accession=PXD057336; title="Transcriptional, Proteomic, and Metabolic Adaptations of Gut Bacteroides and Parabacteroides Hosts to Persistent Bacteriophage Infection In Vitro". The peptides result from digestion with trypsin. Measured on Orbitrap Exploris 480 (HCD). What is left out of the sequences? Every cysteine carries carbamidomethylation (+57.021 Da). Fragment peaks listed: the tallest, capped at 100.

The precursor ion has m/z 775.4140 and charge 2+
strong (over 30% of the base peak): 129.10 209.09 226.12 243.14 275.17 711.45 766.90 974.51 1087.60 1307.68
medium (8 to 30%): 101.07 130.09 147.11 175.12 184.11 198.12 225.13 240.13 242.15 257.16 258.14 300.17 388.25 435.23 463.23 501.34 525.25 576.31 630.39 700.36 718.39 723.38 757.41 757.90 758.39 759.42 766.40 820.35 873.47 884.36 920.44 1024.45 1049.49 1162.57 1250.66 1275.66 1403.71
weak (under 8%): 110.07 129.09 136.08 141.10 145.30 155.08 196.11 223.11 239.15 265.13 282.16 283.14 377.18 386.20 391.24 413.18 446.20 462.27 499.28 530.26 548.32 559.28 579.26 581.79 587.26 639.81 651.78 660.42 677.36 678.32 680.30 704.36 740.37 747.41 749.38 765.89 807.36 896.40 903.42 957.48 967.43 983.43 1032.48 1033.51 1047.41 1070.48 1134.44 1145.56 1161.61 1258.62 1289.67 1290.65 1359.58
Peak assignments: 147.11 (y1) | 275.17 (y2) | 388.25 (y3) | 501.34 (y4) | 630.39 (y5) | 759.42 (y6) | 873.47 (y7) | 974.51 (y8) | 1087.60 (y9) | 1250.66 (y10) | 1307.68 (y11) | 718.39 (y12++) | 243.14 (b2) | 300.17 (b3) | 463.23 (b4) | 576.31 (b5) | 677.36 (b6) | 920.44 (b8) | 1049.49 (b9) | 525.25 (b9++) | 1162.57 (b10) | 581.79 (b10++) | 1275.66 (b11) | 1403.71 (b12) | 129.10 (y1-H2O) | 130.09 (y1-NH3) | 257.16 (y2-H2O) | 258.14 (y2-NH3) | 957.48 (y8-NH3) | 1289.67 (y11-H2O) | 1290.65 (y11-NH3) | 225.13 (b2-H2O) | 226.12 (b2-NH3) | 282.16 (b3-H2O) | 283.14 (b3-NH3) | 446.20 (b4-NH3) | 559.28 (b5-NH3) | 903.42 (b8-NH3) | 1258.62 (b11-NH3) | 435.23 (a4) | 548.32 (a5) | 766.90 (prec-NH3++) | 242.15 (internal IQ) | 462.27 (internal KGYL) | 101.07 (imm. Q) | 136.08 (imm. Y)
Peptide candidates:
- NKGYLTNEEIIQK [firm, 99%]
Modified residues: none | Elemental formula: C68H112N18O23 | Monoisotopic mass: 1548.8148 Da | Precursor mass error: -0.9 ppm | Bonds covered: 12 of 12 | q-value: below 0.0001 | Neutral mass: 1548.813 Da
Another precursor seems to contribute: TLHPDNM(ox)AAGPASYGM(ox)TDTMGR (3+, m/z 776.00): 175.12 (y1) | 678.32 (b6) | 884.36 (y8) | 967.43 (b9) | 1024.45 (b10)